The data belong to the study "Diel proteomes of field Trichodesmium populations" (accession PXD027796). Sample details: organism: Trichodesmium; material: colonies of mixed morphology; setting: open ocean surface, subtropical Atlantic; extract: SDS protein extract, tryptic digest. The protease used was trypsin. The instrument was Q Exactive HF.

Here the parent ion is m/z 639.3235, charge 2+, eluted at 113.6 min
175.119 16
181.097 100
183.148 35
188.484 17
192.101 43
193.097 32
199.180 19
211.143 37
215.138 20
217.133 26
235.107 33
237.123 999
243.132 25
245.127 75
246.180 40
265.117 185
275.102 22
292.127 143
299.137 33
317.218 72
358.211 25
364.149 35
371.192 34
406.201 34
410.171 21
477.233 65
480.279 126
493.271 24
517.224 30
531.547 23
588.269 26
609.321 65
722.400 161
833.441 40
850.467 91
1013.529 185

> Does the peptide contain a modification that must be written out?
No modifications to list.

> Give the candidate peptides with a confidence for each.
1. TYYQLEYAVK 99%

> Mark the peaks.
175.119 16 n/a
181.097 100 n/a
183.148 35 n/a
188.484 17 n/a
192.101 43 n/a
193.097 32 n/a
199.180 19 n/a
211.143 37 n/a
215.138 20 int LE-CO
217.133 26 n/a
235.107 33 int YA
237.123 999 a2
243.132 25 int LE
245.127 75 n/a
246.180 40 y2
265.117 185 b2
275.102 22 n/a
292.127 143 int YQ
299.137 33 n/a
317.218 72 y3
358.211 25 n/a
364.149 35 int EYA
371.192 34 int QLE
406.201 34 n/a
410.171 21 b3-H2O
477.233 65 int LEYA
480.279 126 y4
493.271 24 n/a
517.224 30 n/a
531.547 23 n/a
588.269 26 n/a
609.321 65 y5
722.400 161 y6
833.441 40 y7-NH3
850.467 91 y7
1013.529 185 y8

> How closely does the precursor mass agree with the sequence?
Calculated m/z 639.3243 implies an error of -1.2 ppm.

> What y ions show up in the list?
y2, y3, y4, y5, y6, y7 and y8.